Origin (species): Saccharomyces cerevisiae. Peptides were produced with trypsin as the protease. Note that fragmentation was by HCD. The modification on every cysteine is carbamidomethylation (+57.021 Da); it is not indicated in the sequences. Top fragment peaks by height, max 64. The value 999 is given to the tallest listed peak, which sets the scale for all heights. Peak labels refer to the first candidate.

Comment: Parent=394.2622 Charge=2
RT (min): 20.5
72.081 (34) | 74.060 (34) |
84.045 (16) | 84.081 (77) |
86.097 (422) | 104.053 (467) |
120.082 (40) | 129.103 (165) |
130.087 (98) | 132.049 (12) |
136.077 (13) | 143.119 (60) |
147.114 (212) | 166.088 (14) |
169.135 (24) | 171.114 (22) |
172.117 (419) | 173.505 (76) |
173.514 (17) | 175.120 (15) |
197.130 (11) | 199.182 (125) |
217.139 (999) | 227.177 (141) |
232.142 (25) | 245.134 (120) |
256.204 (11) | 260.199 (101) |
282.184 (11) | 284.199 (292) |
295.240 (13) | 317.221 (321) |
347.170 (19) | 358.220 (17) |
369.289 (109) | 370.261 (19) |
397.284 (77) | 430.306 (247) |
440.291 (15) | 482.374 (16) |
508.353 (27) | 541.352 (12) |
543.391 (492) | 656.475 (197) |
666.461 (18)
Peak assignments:
147.114  y1 +K
260.199  y2 +L
317.221  y3 +G
430.306  y4 +L
543.391  y5 +L
656.475  y6 +I
245.134  b2 +MI
358.220  b3 +L
129.103  y1-18
130.087  y1-17
217.139  a2
143.119  internal-LG-28
171.114  internal-LG
199.182  internal-IL-28
227.177  internal-IL
284.199  internal-LLG
397.284  internal-ILLG
84.081  K-17 immonium
86.097  L/I immonium
104.053  M immonium
Assignment: MILLGLK
Chance of being right: 99%
Mods: none; Molecular formula: C37H70N8O8S; Monoisotopic mass: 786.5037 Da; Explained intensity: 82%; Bond coverage: 6 of 6; From protein: Valine--tRNA ligase, mitochondrial (VAS1, P07806); Location: 674-680; Residues whose order the peaks leave open: none